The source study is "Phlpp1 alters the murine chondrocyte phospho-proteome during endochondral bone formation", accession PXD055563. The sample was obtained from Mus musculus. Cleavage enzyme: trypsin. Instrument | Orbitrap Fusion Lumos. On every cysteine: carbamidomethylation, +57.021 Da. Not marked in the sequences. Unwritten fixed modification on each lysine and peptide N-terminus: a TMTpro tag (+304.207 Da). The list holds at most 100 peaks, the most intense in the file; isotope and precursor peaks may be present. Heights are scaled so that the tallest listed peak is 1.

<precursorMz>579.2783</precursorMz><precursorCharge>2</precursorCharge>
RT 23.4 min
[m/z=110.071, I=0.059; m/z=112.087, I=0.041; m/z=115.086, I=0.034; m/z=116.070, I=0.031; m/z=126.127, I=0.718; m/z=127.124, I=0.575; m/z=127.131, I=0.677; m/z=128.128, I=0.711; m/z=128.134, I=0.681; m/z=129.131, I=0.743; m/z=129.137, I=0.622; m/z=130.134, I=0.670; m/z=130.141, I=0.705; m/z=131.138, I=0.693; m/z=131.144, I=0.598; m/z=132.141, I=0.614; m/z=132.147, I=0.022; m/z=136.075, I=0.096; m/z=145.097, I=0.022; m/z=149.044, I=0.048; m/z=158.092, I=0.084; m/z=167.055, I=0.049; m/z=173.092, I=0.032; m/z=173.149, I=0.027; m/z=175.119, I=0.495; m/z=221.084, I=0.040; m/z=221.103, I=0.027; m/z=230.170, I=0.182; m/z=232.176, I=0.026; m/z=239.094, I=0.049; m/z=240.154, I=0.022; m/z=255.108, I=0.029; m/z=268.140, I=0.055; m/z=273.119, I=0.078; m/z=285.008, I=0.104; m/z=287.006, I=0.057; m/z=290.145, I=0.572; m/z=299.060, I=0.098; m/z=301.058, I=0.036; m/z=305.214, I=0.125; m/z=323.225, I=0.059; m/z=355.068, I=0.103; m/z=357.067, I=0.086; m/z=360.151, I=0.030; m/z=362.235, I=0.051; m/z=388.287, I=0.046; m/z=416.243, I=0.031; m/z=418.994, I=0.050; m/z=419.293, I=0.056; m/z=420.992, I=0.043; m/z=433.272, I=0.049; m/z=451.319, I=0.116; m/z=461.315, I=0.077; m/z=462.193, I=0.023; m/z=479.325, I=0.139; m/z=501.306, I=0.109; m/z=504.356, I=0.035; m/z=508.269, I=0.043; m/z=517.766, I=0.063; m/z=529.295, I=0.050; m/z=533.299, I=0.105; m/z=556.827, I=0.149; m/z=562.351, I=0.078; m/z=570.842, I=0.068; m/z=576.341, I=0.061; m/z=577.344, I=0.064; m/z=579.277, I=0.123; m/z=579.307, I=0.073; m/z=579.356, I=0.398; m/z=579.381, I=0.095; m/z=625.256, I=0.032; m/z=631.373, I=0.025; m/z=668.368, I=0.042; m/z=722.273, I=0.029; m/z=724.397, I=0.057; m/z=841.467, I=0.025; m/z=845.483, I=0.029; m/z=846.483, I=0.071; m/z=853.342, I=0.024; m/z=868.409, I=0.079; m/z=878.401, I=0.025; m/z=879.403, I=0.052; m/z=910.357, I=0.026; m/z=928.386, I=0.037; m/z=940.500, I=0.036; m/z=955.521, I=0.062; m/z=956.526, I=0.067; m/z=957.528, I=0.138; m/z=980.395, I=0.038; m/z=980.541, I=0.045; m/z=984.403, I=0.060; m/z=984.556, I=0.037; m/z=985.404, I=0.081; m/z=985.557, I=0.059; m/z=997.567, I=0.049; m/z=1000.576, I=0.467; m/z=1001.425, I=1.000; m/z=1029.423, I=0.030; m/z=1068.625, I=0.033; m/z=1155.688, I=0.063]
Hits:
  GGNYGDDR, confident, 99%
Monoisotopic mass: 1156.5434 Da | Error: -1.1 ppm | Cleavages seen: 5 of 7 | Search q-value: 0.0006 | Measured neutral mass: 1156.542 Da | Specificity: one end was not made by the enzyme | Stretches of unproven order: G2-N3, G5-D6
Identified fragments: immonium R-17 112.087, reporter ion 126.127, reporter ion 127.124, reporter ion 127.131, reporter ion 128.128, reporter ion 128.134, reporter ion 129.131, reporter ion 129.137, reporter ion 130.134, reporter ion 130.141, reporter ion 131.138, reporter ion 131.144, reporter ion 132.141, reporter ion 132.147, immonium Y 136.075, y1-17 158.092, y1 175.119, y2-17 273.119, y2 290.145, cleaved tag 305.214, b1 362.235, y4 462.193, b3 533.299, prec^2+ 579.277, y5 625.256, y6-17 722.273, b6 868.409